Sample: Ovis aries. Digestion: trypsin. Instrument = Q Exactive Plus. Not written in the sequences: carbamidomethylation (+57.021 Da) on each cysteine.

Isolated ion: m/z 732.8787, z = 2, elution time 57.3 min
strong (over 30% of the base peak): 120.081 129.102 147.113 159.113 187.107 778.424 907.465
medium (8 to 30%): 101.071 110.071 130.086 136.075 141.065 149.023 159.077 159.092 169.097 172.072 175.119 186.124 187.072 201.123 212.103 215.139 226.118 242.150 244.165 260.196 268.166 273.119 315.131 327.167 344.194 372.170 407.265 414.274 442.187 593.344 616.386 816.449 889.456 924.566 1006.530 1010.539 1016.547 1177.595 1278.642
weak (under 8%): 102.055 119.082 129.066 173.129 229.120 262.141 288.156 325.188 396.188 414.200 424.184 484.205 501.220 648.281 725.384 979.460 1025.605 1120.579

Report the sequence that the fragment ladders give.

The precursor m/z of 732.8787 at charge 2+ translates to a neutral mass of 1463.743 Da.

From a start of water plus a proton (19.018), the y ions read from the C-terminal end:
y1 147.113: +128.095 = K
y2 260.196: +113.083 = L/I
y3 407.265: +147.069 = F
y4 593.344: +186.079 = W
y6 778.424: +185.080 = a gap that fits A + N, or G + Q (order open)
y7 907.465: +129.041 = E
y8 1006.530: +99.065 = V
y9 1120.579: +114.049 = N
y10 1177.595: +57.016 = G
y11 1278.642: +101.047 = T
Going from the last y ion to the whole peptide (MH+): 186.11 = a gap that fits S + V (order open)

b ladder, read from the N-terminal end, beginning with a proton (1.007):
b2 187.107: +186.100 = a gap that fits S + V (order open)
b3 288.156: +101.049 = T

So far the sequence reads (186.100 Da)TGNVE(185.080 Da)WFLK, with masses in place of the unread parts. Read L as L or I.

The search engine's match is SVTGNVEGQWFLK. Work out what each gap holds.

The gap of 186.100 is SV, calculated 186.100.
The gap of 185.080 is GQ, calculated 185.080.
Total: 1463.741 Da calculated, 1463.743 Da from the precursor.

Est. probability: 99%
Fragment ions: y1 = 147.113; y2 = 260.196; y3 = 407.265; y4 = 593.344; y6 = 778.424; y7 = 907.465; y8 = 1006.530; y9 = 1120.579; y10 = 1177.595; y11 = 1278.642; b2 = 187.107; b3 = 288.156; y1-18 = 129.102; y1-17 = 130.086; y7-18 = 889.456; b2-18 = 169.097; b4-18 = 327.167; a2 = 159.113; int(TG-18) = 141.065; int(TG) = 159.077; int(GN) = 172.072; int(VT-28) = 173.129; int(EG) = 187.072; int(VT) = 201.123; int(VE) = 229.120; int(TGN) = 273.119; int(EGQ) = 315.131; int(VEGQ) = 414.200; immonium Q = 101.071; immonium E = 102.055; immonium F = 120.081; immonium W = 159.092